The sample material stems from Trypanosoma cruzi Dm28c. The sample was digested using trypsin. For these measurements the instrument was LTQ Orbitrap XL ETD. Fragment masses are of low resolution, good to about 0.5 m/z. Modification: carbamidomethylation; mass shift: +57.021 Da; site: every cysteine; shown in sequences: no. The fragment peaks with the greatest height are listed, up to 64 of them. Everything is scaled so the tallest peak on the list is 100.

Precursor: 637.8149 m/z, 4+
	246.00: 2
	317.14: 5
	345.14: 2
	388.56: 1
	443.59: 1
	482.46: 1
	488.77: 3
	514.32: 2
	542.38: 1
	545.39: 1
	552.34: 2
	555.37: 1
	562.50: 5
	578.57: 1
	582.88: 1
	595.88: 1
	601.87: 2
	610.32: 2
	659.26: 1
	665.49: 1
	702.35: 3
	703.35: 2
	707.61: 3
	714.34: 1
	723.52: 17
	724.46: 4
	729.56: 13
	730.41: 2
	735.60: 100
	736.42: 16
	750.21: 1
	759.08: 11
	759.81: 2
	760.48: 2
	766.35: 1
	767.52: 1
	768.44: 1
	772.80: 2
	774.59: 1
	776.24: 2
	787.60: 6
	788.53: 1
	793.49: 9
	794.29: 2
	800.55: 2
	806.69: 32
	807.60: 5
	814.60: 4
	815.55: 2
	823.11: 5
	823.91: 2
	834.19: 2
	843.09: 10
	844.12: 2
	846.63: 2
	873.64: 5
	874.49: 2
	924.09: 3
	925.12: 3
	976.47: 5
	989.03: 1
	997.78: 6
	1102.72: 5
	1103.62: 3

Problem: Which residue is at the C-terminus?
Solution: Lysine (K).

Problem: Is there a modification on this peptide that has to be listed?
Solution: The answer is no.

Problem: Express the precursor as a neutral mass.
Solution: 2547.230 Da = 4 × (m/z − 1.00728).

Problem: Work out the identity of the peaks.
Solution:
* 246.00 = b3
* 317.14 = a4
* 345.14 = b4
* 552.34 = b11^2
* 702.35 = b7
* 703.35 = b7+i
* 723.52 = y12^2
* 729.56 = y19-H2O^3
* 735.60 = y19^3
* 759.08 = y13^2
* 787.60 = y21^3
* 806.69 = y22^3
* 823.11 = y14^2
* 873.64 = y15^2
* 924.09 = y16^2
* 997.78 = y17^2
* 1102.72 = y19^2

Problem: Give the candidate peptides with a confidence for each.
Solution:
#1 MGGVPLFTTQAPSKEFEVDEHTK | 99%

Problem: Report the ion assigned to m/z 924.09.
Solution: m/z 924.09 corresponds to y16^2, i.e. the last 16 residues (TTQAPSKEFEVDEHTK), charge 2+.

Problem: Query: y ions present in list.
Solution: y12, y13, y14, y15, y16, y17, y19, y21 and y22.

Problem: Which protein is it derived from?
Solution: Flagellum attachment zone protein 3 (TCDM_03809, V5BSM8), residues 184 to 206.

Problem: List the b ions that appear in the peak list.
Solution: b3, b4, b7 and b11.